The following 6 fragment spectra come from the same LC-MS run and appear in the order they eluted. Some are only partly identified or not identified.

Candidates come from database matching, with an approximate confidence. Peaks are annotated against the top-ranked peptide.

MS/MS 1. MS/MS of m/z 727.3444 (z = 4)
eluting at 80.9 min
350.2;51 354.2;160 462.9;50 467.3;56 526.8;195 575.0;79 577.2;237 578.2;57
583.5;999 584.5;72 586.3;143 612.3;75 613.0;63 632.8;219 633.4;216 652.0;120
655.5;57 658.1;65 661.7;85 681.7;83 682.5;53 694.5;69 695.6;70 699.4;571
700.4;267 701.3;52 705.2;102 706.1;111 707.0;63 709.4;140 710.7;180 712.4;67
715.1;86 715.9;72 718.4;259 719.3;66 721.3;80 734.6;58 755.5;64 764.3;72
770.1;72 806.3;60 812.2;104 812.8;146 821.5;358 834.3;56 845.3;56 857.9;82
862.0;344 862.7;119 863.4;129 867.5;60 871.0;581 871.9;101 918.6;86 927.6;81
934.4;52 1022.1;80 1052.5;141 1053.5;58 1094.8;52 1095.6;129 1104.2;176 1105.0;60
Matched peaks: 583.5 b9++; 871.0 y16++; 699.4 b4; 821.5 y15++; 862.0 y16-H2O++; 700.4 b4 iso1; 577.2 y5; 1104.2 y21++; 586.3 b3; 1052.5 b8; 863.4 y8; 705.2 y6; 927.6 y17++; 1022.1 b17++; 770.1 b12++; 764.3 y14++; 867.5 b6; 806.3 y7; 1053.5 b8 iso1; 578.2 y5 iso1; 845.3 y8-H2O; 934.4 y9
Top hit: [+229.1629]-EQVLPAGQIVNC[+57.0215]DC[+57.0215]SAAGTQGNAC[+57.0215]R with an M+1 precursor, probability 98%
Elemental formula: C113[13C]4H194N37[15N]O42S3; Backbone bonds with an ion: 13 of 24

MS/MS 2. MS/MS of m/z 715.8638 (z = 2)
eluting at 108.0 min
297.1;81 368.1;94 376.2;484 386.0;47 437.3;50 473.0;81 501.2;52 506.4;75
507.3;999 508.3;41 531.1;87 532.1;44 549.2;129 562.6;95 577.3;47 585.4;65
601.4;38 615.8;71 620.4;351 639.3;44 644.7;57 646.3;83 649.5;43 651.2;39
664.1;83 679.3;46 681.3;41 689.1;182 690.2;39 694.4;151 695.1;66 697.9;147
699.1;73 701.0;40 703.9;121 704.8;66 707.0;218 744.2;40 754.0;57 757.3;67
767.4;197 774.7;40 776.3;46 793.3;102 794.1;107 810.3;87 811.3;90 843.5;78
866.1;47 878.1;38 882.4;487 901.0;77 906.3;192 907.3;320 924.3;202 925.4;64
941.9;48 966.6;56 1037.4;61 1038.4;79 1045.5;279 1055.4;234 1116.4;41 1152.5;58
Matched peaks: 507.3 y2; 882.4 y5; 376.2 y1; 620.4 y3; 907.3 b8-NH3; 1045.5 y6; 1055.4 b9; 707.0 precursor-H2O++; 924.3 b8; 767.4 y4; 906.3 b8-H2O; 549.2 b5; 793.3 b7-H2O; 368.1 b4-H2O; 811.3 b7; 531.1 b5-H2O; 664.1 b6; 297.1 b3-H2O; 1038.4 b9-NH3; 615.8 y8++; 925.4 b8 iso1; 1037.4 b9-H2O; 386.0 b4; 508.3 y2 iso1
Top hit: EANAYDFIMK[+229.1629], probability 99%
Elemental formula: C62[13C]4H100N13[15N]O19S; Backbone bonds with an ion: 7 of 9

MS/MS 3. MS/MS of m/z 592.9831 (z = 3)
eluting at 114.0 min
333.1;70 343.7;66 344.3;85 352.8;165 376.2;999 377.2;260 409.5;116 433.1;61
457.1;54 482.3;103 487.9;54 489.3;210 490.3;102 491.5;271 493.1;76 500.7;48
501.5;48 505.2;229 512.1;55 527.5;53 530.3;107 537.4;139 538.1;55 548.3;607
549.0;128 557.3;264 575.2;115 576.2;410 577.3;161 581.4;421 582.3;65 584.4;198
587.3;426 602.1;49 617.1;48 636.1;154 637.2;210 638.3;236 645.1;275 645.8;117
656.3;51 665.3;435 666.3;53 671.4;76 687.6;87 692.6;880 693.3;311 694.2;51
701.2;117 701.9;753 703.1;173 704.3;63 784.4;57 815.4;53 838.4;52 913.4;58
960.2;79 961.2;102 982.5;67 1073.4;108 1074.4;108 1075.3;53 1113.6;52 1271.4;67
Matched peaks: 376.2 y1; 692.6 b13-H2O++; 587.3 precursor-H2O+++; 581.4 y8++; 576.2 y3; 645.1 b12++; 377.2 y1 iso1; 489.3 y2; 352.8 y4++; 577.3 y3 iso1; 537.4 b10++; 645.8 y9++; 701.2 b13++; 409.5 y5++; 1073.4 b10; 960.2 b9; 704.3 y4
Top hit: GDSIDQC[+57.0215]ALIQSIK[+229.1629], probability 99%
Elemental formula: C72[13C]4H130N19[15N]O26S; Backbone bonds with an ion: 7 of 13

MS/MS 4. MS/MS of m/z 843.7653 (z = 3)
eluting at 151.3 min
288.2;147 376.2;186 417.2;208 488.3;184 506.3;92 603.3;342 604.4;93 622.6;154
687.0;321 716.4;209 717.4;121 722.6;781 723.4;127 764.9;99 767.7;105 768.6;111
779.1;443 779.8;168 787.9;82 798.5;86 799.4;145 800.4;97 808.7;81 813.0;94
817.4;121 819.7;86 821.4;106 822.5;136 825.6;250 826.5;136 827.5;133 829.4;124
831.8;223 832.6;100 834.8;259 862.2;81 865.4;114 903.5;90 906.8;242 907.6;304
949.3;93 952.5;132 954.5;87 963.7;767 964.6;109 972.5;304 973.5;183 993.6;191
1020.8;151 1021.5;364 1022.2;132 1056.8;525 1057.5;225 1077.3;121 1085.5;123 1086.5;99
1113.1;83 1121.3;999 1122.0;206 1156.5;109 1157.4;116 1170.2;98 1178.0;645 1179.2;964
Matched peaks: 1121.3 b18++; 963.7 b15++; 1178.0 b19++; 1056.8 b17++; 1021.5 b16++; 603.3 y5; 907.6 b14++; 972.5 y8; 716.4 y6; 417.2 y3; 488.3 y4; 973.5 y8 iso1; 288.2 y2; 952.5 b7; 1085.5 y9; 717.4 y6 iso1; 865.4 b6; 1086.5 y9 iso1; 604.4 y5 iso1; 954.5 y8-H2O
Top hit: [+229.1629]-HQADIASYQ[+0.9840]EAIQQLDAELR, probability 50%; else [+229.1629]-HQADIASYQEAIQ[+0.9840]QLDAELR, probability 15%; else [+229.1629]-HQADIASYQEAIQQLDAELR with an M+1 precursor, probability 15%; else [+229.1629]-HQADIASYQEAIQQ[+0.9840]LDAELR, probability 5%

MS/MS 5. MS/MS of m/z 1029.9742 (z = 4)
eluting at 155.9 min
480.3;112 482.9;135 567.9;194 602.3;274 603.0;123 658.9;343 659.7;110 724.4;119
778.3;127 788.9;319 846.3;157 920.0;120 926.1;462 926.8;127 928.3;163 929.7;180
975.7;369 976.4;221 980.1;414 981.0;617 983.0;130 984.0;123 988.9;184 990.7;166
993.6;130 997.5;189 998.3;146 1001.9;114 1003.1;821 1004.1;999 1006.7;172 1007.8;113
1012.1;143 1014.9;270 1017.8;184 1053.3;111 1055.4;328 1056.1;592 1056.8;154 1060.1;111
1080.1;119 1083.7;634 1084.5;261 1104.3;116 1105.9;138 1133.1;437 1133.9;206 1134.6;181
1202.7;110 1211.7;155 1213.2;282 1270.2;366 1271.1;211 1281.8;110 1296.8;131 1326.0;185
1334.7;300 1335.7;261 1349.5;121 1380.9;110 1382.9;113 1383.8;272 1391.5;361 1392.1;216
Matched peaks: 1083.7 y19++; 926.1 b14++; 1133.1 y20++; 975.7 b15++; 1270.2 y22++; 1391.5 y24++; 1055.4 b16++; 788.9 b12++; 1334.7 b10 or y23++; 1213.2 y21++; 567.9 b8++; 1134.6 b8; 482.9 b6++; 724.4 b11++; 1104.3 b17++; 480.3 b2
Top hit: [+229.1629]-LHPEEEVASLLENC[+57.0215]VC[+57.0215]PPGTVGFSC[+57.0215]QDC[+57.0215]APGYHR with an M+2 precursor, probability 50%; else [+229.1629]-LHPEEEVASLLEN[+0.9840]C[+57.0215]VC[+57.0215]PPGTVGFSC[+57.0215]QDC[+57.0215]APGYHR with an M+1 precursor, probability 30%; else [+229.1629]-LHPEEEVASLLENC[+57.0215]VC[+57.0215]PPGTVGFSC[+57.0215]Q[+0.9840]DC[+57.0215]APGYHR with an M+1 precursor, probability 5%
A deamidated peptide is hard to tell from a heavier isotope of the unmodified one.

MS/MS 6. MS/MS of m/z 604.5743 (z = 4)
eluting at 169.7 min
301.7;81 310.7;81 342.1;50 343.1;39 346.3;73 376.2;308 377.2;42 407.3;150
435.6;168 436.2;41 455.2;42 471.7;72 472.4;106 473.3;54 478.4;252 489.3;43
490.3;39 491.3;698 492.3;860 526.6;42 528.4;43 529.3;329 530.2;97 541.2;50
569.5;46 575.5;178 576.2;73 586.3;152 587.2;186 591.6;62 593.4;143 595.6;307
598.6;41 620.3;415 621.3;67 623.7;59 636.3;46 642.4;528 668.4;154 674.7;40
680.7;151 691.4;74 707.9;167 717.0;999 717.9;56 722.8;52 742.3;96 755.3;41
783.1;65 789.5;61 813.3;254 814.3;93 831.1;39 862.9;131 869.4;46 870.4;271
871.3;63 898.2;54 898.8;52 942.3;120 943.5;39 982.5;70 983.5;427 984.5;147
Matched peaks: 717.0 y11++; 492.3 b7++; 491.3 y2; 983.5 b7; 620.3 y3; 529.3 b3; 376.2 y1; 870.4 b6; 707.9 y11-H2O++; 668.4 y10++; 984.5 b7 iso1; 862.9 b14++; 530.2 b3 iso1; 310.7 y3++; 691.4 y4; 621.3 y3 iso1; 871.3 b6 iso1; 789.5 b13++; 377.2 y1 iso1; 755.3 b5; 831.1 y13++
Top hit: [+229.1629]-DAIPEN[+0.9840]LPPLTADFAEDK[+229.1629], probability 95%
Elemental formula: C103[13C]8H173N21[15N]2O36; Backbone bonds with an ion: 10 of 17

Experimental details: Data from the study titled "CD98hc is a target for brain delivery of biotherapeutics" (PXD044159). The material is from Homo sapiens. Proteins were subjected to digestion with trypsin. For these measurements the instrument was Orbitrap Fusion and fragmentation was done by CID. The fragment scans are low resolution (about ±0.5 m/z).